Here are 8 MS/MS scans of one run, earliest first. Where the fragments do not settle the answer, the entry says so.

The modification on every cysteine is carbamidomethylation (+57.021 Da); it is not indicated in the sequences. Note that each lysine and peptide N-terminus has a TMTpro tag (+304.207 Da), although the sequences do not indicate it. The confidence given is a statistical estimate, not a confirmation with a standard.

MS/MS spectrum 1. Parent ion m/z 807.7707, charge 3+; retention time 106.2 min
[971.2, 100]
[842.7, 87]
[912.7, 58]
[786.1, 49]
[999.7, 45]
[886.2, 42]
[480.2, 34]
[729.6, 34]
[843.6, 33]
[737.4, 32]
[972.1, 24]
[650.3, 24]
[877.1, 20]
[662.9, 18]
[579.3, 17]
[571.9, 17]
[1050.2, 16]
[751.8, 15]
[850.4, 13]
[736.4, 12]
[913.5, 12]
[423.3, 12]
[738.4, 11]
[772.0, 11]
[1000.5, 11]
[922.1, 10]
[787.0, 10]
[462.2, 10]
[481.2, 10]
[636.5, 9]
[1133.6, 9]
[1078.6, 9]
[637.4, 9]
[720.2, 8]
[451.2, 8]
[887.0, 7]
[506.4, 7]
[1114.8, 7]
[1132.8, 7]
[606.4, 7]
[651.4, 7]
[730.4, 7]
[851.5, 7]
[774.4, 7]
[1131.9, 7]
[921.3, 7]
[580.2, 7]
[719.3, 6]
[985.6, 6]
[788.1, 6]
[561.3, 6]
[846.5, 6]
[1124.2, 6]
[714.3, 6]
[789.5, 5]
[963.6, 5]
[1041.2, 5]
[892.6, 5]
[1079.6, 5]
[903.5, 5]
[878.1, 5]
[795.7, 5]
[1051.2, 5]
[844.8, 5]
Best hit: HAAEIANMSLDILSAVGTFR at M+1
Confidence in the match: 0.99
Share of listed intensity explained: 70%
From protein: Retinal guanylyl cyclase 1 (GUCY2D, Q02846)
Position in protein: 945-964
Explained peaks: 423.3 (y3) | 462.2 (y4-H2O) | 480.2 (y4) | 481.2 (y4 iso1) | 506.4 (b7 2+) | 561.3 (y5-H2O) | 571.9 (b8 2+) | 579.3 (y5) | 580.2 (y5 iso1) | 650.3 (y6) | 651.4 (y6 iso1) | 662.9 (b10-H2O 2+) | 719.3 (y7-H2O) | 729.6 (b11 2+) | 737.4 (y7) | 738.4 (y7 iso1) | 786.1 (b12 2+) | 842.7 (b13 2+) | 850.4 (y8) | 851.5 (y8 iso1) | 877.1 (b14-H2O 2+) | 886.2 (b14 2+) | 912.7 (b15-H2O 2+) | 963.6 (y9) | 971.2 (b16 2+) | 999.7 (b17 2+) | 1050.2 (b18 2+) | 1078.6 (y10) | 1079.6 (y10 iso1)

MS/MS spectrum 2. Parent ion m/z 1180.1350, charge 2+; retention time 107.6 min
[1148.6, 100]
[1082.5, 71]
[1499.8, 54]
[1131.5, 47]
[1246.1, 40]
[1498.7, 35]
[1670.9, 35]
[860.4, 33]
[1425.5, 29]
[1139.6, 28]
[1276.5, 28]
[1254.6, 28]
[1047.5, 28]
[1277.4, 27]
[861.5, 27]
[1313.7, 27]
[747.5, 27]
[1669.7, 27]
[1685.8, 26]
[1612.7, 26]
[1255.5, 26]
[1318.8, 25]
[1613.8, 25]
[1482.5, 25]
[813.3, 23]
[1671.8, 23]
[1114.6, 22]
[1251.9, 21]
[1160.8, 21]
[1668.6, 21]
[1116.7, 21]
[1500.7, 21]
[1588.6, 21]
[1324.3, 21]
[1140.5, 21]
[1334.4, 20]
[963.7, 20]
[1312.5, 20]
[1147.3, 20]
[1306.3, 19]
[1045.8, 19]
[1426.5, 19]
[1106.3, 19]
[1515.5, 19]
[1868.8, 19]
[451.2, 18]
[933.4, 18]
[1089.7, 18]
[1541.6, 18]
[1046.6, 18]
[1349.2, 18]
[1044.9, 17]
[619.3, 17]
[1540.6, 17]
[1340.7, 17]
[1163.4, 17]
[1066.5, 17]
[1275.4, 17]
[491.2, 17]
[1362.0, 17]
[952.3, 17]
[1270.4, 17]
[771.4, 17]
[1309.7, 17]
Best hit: WQQLWETPTLLWEAPR at M+1
Confidence in the match: 0.70
Explained peaks: 491.2 (b1) | 619.3 (b2) | 747.5 (b3) | 771.4 (y6) | 860.4 (b4) | 1082.5 (y9) | 1276.5 (b7) | 1277.4 (b7 iso1) | 1312.5 (y11) | 1498.7 (y12)

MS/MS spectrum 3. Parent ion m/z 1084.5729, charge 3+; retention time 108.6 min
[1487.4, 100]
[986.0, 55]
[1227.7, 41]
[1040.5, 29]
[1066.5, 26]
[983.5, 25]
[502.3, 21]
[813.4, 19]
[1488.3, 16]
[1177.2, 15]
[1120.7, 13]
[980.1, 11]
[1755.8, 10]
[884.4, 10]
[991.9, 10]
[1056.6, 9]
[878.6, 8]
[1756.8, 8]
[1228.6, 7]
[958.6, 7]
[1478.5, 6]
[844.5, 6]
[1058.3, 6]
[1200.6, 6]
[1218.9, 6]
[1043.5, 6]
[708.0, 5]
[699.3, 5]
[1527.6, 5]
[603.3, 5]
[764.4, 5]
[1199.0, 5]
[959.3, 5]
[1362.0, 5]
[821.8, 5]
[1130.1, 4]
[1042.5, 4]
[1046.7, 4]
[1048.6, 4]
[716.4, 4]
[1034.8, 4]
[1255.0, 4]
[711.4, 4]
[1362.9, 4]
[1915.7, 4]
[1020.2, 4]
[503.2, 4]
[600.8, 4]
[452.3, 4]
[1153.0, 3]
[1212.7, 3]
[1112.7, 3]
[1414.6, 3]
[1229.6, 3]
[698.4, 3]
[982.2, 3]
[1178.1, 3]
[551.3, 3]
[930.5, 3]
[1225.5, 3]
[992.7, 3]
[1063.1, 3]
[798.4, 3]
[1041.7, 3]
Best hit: MFMSELSGNIIDICPVGALTSKPY
Confidence in the match: 0.90
Mass error: +1.0 ppm
Share of listed intensity explained: 45%
From protein: NADH-ubiquinone oxidoreductase 75 kDa subunit, mitochondrial (NDUFS1, P28331)
Position in protein: 213-236
Explained peaks: 711.4 (y3) | 798.4 (y4) | 813.4 (b12-H2O 2+ or b12-NH3 2+) | 878.6 (b13 2+) | 930.5 (b5) | 958.6 (b14 2+) | 1043.5 (b6) | 1056.6 (b16 2+) | 1066.5 (y7-NH3) | 1120.7 (b18 2+) | 1177.2 (b19 2+) | 1227.7 (b20 2+) | 1414.6 (b10) | 1487.4 (b22 2+) | 1755.8 (b13) | 1756.8 (b13 iso1) | 1915.7 (b14)

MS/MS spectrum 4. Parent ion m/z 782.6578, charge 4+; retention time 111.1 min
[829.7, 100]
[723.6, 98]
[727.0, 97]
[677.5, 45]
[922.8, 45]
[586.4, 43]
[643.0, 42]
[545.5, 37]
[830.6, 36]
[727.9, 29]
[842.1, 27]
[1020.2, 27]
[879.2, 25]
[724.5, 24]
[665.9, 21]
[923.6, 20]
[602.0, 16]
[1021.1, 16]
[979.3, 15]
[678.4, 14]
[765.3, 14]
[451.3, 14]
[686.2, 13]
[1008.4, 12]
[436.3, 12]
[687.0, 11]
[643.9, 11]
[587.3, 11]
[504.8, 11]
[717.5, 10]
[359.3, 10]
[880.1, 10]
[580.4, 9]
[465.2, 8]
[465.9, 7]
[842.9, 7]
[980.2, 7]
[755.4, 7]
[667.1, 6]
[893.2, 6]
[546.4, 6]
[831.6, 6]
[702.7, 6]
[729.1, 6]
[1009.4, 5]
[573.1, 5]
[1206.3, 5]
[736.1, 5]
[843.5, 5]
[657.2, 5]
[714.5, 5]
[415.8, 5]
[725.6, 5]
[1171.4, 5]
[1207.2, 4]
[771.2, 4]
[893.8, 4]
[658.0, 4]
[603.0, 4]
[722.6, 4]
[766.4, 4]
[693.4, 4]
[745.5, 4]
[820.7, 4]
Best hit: MPCAEDYLSVVLN[Deamidated]QLCVLHEK
Confidence in the match: 0.90
Other candidates: MPCAEDYLSVVLNQ[Deamidated]LCVLHEK (0.10)
The fragments leave the site open.
Mass error: -0.9 ppm
Share of listed intensity explained: 61%
From protein: Albumin (ALB, P02768)
Position in protein: 470-490
Explained peaks (top candidate): 359.3 (y3 2+) | 415.8 (y4 2+) | 436.3 (b1) | 451.3 (y1) | 504.8 (b6 2+) | 545.5 (y6 2+) | 580.4 (y2) | 586.4 (y12 3+ or b7 2+) | 602.0 (y7 2+) | 665.9 (y8 2+) | 693.4 (b3) | 717.5 (y3) | 723.6 (y9 2+) | 727.0 (b10-H2O 2+) | 736.1 (b10 2+) | 829.7 (y11 2+) | 842.1 (b12 2+) | 879.2 (y12 2+) | 922.8 (y13 2+) | 979.3 (y14 2+) | 1008.4 (b6) | 1009.4 (b6 iso1) | 1020.2 (b15 2+) | 1171.4 (b7) | 1206.3 (b18 2+)

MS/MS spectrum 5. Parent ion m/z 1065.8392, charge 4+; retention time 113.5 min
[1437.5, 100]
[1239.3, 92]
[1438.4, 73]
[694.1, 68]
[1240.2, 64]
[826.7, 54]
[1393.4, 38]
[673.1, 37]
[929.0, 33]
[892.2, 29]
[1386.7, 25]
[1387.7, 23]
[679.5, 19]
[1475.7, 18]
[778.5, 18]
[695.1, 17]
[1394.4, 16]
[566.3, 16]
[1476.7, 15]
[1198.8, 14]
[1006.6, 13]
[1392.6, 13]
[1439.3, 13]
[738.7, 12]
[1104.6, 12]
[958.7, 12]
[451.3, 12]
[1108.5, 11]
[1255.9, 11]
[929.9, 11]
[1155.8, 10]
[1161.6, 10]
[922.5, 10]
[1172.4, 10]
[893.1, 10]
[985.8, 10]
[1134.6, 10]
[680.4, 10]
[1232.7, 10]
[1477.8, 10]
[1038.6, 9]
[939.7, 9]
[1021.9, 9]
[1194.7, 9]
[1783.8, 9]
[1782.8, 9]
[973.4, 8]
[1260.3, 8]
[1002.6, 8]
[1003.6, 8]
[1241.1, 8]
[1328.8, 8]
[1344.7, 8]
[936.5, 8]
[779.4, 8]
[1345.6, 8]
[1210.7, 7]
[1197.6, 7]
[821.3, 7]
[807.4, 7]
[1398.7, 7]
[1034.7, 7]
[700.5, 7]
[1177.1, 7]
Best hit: EFLLDFQFMPACIQKPEGLPPISDVVLDK at M+1
Confidence in the match: 0.98
Share of listed intensity explained: 52%
From protein: Eukaryotic translation initiation factor 4 gamma 3 (EIF4G3, O43432)
Position in protein: 627-655
Explained peaks: 451.3 (y1) | 566.3 (y2) | 673.1 (b8 2+) | 679.5 (y3) | 680.4 (y3 iso1) | 694.1 (y10 2+) | 778.5 (y4) | 779.4 (y4 iso1) | 807.4 (b4) | 892.2 (y14 2+) | 922.5 (b5) | 929.0 (y20 3+) | 1021.9 (y22 3+) | 1108.5 (y15 2+) | 1172.4 (y16 2+) | 1197.6 (b7) | 1239.3 (b15 2+) | 1344.7 (b8) | 1345.6 (b8 iso1) | 1386.7 (y10) | 1387.7 (y10 iso1) | 1437.5 (b19 2+) | 1475.7 (b9) | 1476.7 (b9 iso1) | 1782.8 (y14) | 1783.8 (y14 iso1)

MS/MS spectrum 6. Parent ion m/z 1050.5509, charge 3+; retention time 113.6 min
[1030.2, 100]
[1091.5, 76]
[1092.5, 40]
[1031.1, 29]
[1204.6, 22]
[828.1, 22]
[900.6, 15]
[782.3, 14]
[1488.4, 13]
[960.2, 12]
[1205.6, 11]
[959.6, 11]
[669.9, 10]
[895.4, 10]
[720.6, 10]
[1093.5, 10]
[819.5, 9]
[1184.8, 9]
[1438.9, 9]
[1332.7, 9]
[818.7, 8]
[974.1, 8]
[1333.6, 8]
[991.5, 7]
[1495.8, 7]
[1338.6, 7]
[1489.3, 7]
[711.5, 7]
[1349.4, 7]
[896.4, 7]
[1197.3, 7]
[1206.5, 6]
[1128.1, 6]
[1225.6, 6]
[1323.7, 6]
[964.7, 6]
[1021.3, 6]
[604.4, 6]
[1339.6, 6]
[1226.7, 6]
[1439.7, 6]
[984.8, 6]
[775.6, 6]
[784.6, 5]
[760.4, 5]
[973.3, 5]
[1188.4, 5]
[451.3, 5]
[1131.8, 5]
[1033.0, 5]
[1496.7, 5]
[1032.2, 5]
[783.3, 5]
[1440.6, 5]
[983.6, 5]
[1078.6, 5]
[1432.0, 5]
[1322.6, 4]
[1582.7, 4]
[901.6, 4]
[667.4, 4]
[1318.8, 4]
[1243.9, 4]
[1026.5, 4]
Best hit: PTGSICASFLTQSYQLPVLDTMFLR
Confidence in the match: 0.99
Mass error: +1.5 ppm
Share of listed intensity explained: 68%
From protein: Soluble lamin-associated protein of 75 kDa (FAM169A, Q9Y6X4)
Position in protein: 162-186
Explained peaks: 667.4 (y5) | 669.9 (b10 2+) | 720.6 (b11 2+) | 760.4 (b5) | 782.3 (y6) | 783.3 (y6 iso1) | 784.6 (b12 2+) | 818.7 (b13-H2O 2+) | 828.1 (b13 2+) | 895.4 (y7) | 896.4 (y7 iso1) | 900.6 (b14-H2O 2+) | 991.5 (b7) | 1030.2 (b16 2+) | 1091.5 (y9) | 1092.5 (y9 iso1) | 1128.1 (b18 2+) | 1184.8 (b19 2+) | 1204.6 (y10) | 1205.6 (y10 iso1) | 1225.6 (b9) | 1226.7 (b9 iso1) | 1332.7 (y11) | 1333.6 (y11 iso1) | 1338.6 (b10) | 1339.6 (b10 iso1) | 1439.7 (b11) | 1440.6 (b11 iso1) | 1488.4 (b24 2+) | 1495.8 (y12) | 1496.7 (y12 iso1) | 1582.7 (y13)

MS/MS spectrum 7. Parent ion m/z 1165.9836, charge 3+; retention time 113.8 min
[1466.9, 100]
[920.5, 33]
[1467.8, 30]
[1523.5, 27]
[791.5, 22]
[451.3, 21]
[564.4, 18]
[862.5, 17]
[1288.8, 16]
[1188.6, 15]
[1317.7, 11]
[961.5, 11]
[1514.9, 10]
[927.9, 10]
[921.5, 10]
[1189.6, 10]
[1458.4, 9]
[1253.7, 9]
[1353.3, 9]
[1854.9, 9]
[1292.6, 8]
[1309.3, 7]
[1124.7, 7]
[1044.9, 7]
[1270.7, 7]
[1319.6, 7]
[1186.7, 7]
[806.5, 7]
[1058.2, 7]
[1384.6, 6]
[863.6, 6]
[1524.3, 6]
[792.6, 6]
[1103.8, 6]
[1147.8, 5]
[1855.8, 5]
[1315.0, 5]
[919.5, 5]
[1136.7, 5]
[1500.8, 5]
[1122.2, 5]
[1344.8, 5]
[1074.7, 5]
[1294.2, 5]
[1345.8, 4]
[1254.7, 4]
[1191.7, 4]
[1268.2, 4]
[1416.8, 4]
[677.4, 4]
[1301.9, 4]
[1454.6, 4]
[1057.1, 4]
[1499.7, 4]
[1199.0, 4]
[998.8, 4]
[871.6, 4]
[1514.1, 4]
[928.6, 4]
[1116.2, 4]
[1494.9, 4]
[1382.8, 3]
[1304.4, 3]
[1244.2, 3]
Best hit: ISTSLNPGNPVN[Deamidated]NQIFLQEYVANLLK
Confidence in the match: 0.65
Other candidates: ISTSLNPGNPVNN[Deamidated]QIFLQEYVANLLK (0.15); ISTSLNPGN[Deamidated]PVNNQIFLQEYVANLLK (0.10); ISTSLNPGNPVNNQ[Deamidated]IFLQEYVANLLK (0.05)
The fragments leave the site open.
From protein: Exportin-1 (XPO1, O14980)
Position in protein: 958-983
Explained peaks (top candidate): 451.3 (y1) | 564.4 (y2) | 677.4 (y3) | 791.5 (y4) | 792.6 (y4 iso1) | 806.5 (b5) | 862.5 (y5) | 863.6 (y5 iso1) | 871.6 (b14 2+) | 920.5 (b6) | 921.5 (b6 iso1) | 927.9 (b15 2+) | 961.5 (y6) | 1057.1 (y15 2+) | 1058.2 (b17 2+) | 1074.7 (b8) | 1122.2 (b18 2+) | 1124.7 (y7) | 1186.7 (b19 2+) | 1188.6 (b9) | 1189.6 (b9 iso1) | 1253.7 (y8) | 1254.7 (y8 iso1) | 1268.2 (b20 2+) | 1288.8 (y20 2+) | 1317.7 (b21 2+) | 1353.3 (b22 2+) | 1384.6 (b11) | 1466.9 (b24 2+) | 1494.9 (y10) | 1499.7 (b12) | 1523.5 (b25 2+) | 1854.9 (b15) | 1855.8 (b15 iso1)

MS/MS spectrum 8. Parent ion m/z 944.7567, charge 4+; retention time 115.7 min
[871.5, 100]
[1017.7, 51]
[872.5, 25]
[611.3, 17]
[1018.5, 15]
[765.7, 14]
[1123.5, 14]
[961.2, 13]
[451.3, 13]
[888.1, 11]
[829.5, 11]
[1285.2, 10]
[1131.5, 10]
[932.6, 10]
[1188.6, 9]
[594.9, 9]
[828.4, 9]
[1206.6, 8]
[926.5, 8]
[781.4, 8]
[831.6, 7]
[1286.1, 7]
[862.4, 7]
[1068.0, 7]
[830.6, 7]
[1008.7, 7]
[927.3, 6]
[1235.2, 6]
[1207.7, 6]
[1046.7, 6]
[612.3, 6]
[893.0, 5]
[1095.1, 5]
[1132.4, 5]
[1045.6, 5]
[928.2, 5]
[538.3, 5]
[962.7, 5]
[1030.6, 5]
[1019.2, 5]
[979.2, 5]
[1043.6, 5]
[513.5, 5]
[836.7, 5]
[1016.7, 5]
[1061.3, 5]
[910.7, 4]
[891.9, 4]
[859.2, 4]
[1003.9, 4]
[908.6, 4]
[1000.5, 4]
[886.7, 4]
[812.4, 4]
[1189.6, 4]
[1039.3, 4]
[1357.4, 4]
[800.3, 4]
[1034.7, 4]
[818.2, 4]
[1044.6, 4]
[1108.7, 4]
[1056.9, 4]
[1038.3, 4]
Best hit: AQILVLTYPLIGNYGIPPDEMDEFGLCK at M+1
Confidence in the match: 0.90
Share of listed intensity explained: 53%
From protein: Multifunctional protein CAD (CAD, P27708)
Position in protein: 47-74
Explained peaks: 451.3 (y1) | 611.3 (y2) | 612.3 (y2 iso1) | 765.7 (b11 2+) | 781.4 (y4) | 829.5 (b5) | 830.6 (b5 iso1) | 871.5 (y12 2+) | 932.6 (b14 2+) | 961.2 (b15 2+) | 1017.7 (b16 2+) | 1043.6 (b7) | 1044.6 (b7 iso1) | 1095.1 (y16 2+) | 1123.5 (y17 2+) | 1188.6 (b8-H2O) | 1206.6 (b8) | 1207.7 (b8 iso1) | 1285.2 (y20 2+)

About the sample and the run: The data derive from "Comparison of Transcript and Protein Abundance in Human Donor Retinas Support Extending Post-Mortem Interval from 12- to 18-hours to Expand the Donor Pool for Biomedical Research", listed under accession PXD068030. The biological material was derived from Homo sapiens. The study tested whether extending the post-mortem interval from 12 to 18 hours changes transcript and protein abundance in human donor retinas. Paired eyes from 7 donors were used: the right eye retina was preserved at 12 hours and the left eye at 18 hours. Proteins were measured by TMTpro 16-plex quantitative proteomics, with all samples in one multiplex split into high-pH fractions. Experimental condition: material: retina (macular punch inferior to fovea); mixed in multiplex: post-mortem interval 12 h and 18 h, 7 donors; fraction: high pH fraction 34% acetonitrile. Enzymatic digestion was performed using trypsin. Acquisition details: instrument Orbitrap Eclipse, fragmentation CID. Fragment tolerance: 0.5 m/z.